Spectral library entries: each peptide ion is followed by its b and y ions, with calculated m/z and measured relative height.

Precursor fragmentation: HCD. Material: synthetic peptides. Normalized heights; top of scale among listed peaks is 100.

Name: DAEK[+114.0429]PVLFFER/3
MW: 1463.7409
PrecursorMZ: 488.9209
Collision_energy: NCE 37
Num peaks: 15
175.1190 36 y1
187.0713 20 b2
226.1186 3 y3 2+
299.6528 2 y4 2+
304.1616 14 y2
316.1139 7 b3
451.2299 62 y3
558.2518 12 b4
598.2984 100 y4
655.3046 2 b5
711.3824 50 y5
754.3730 8 b6
810.4509 9 y6
867.4570 2 b7
907.5036 28 y7

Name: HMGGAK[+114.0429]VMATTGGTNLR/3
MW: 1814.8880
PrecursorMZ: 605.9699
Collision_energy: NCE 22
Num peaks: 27
269.1067 14 b2
348.6660 4 b6 2+
359.6957 3 y7 2+
398.2001 23 b7 2+
410.2196 5 y8 2+
454.1867 7 b5
463.7204 25 b8 2+
499.2390 42 b9 2+
511.2584 11 y10 2+
549.7628 28 b10 2+
560.3151 17 y5
560.7926 3 y11 2+
600.2866 100 b11 2+
617.3365 58 y6
628.7974 6 b12 2+
696.3246 10 b6
718.3842 51 y7
774.4016 20 y15 2+
795.3930 20 b7
819.4319 57 y8
821.3954 3 b16 2+
839.9218 10 y16 2+
890.4690 50 y9
926.4335 8 b8
997.4706 6 b9
1021.5095 28 y10
1120.5779 5 y11

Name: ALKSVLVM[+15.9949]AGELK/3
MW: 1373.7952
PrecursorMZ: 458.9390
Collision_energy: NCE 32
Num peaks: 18
147.1128 24 y1
185.1284 11 b2
260.1969 49 y2
313.2234 5 b3
332.6703 6 y6 2+
382.2046 4 y7 2+
389.2395 3 y3
400.2554 6 b4
446.2609 42 y4
499.3239 34 b5
517.2980 94 y5
595.8443 8 y11 2+
612.4079 100 b6
664.3334 91 y6
711.4763 29 b7
763.4019 19 y7
876.4859 5 y8
1062.5863 5 y10

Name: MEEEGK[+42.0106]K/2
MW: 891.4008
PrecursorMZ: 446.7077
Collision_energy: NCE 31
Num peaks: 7
147.1128 49 y1
261.0904 47 b2
317.2183 25 y2
374.2398 41 y3
503.2824 35 y4
632.3250 100 y5
761.3676 80 y6

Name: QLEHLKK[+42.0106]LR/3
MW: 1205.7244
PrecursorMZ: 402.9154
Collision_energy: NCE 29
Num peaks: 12
175.1190 74 y1
242.1499 3 b2
288.2030 40 y2
293.7054 29 y4 2+
350.2474 55 y5 2+
375.2189 37 b6 2+
418.7769 100 y6 2+
483.2982 46 y7 2+
539.8402 27 y8 2+
586.4035 74 y4
621.3355 22 b5
699.4875 51 y5

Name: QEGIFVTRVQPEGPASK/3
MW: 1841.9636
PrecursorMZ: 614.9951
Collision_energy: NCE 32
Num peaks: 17
147.1128 8 y1
234.1448 16 y2
258.1085 8 b2
315.1299 6 b3
402.2347 7 y4
459.2562 17 y5
585.3173 28 y11 2+
588.2988 2 y6
634.8515 39 y12 2+
685.3515 30 y7
708.3857 100 y13 2+
764.9277 6 y14 2+
793.4385 34 y15 2+
848.9363 4 b16 2+
857.9598 7 y16 2+
912.4785 1 y9
1030.5680 1 b9

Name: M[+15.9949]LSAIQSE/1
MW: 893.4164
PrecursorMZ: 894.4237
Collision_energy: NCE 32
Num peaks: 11
148.0604 6 y1
235.0925 3 y2
261.1267 100 b2
348.1588 34 b3
363.1510 17 y3
419.1959 79 b4
476.2351 6 y4
532.2800 27 b5
634.3043 4 y6
660.3385 5 b6
747.3883 3 y7

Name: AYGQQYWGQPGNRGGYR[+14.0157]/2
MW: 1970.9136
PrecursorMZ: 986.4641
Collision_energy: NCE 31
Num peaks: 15
189.1346 78 y1
235.1077 46 b2
420.1878 21 b4
466.2408 21 y4
548.2463 52 b5
711.3097 71 b6
712.8445 44 y12 2+
776.8738 20 y13 2+
869.4139 100 y15 2+
890.4591 68 y8
897.3890 49 b7
950.9455 17 y16 2+
954.4105 44 b8
1082.4690 62 b9
1783.7936 14 b16

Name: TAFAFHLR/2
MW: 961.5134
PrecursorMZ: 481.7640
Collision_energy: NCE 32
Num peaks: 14
173.0921 41 b2
175.1190 15 y1
286.6688 15 y4 2+
288.2030 11 y2
320.1605 15 b3
322.1874 16 y5 2+
391.1976 3 b4
395.7216 36 y6 2+
425.2619 34 y3
431.2401 10 y7 2+
572.3303 68 y4
643.3674 94 y5
790.4359 100 y6
861.4730 11 y7

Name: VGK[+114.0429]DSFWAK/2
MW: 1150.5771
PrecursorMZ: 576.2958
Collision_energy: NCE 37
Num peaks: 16
147.1128 55 y1
157.0972 11 b2
218.1499 59 y2
301.1506 11 b5 2+
399.2350 21 b3
404.2292 40 y3
498.2509 20 y7 2+
514.2620 3 b4
526.7616 5 y8 2+
551.2977 19 y4
638.3297 47 y5
748.3624 6 b6
753.3566 100 y6
934.4418 3 b7
995.4945 23 y7
1052.5160 33 y8

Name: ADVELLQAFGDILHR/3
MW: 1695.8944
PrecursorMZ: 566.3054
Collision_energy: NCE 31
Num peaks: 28
175.1190 20 y1
187.0713 37 b2
286.1397 25 b3
312.1779 25 y2
327.1901 2 y5 2+
355.7008 7 y6 2+
415.1823 19 b4
425.2619 27 y3
429.2350 13 y7 2+
464.7536 12 y8 2+
528.2664 13 b5
528.7829 24 y9 2+
538.3460 30 y4
585.3250 43 y10 2+
641.3505 6 b6
641.8669 37 y11 2+
653.3729 14 y5
706.3882 29 y12 2+
710.3944 85 y6
755.9225 13 y13 2+
769.4091 4 b7
813.4359 5 y14 2+
840.4462 6 b8
857.4628 80 y7
928.4999 100 y8
1056.5585 42 y9
1169.6426 12 y10
1282.7267 3 y11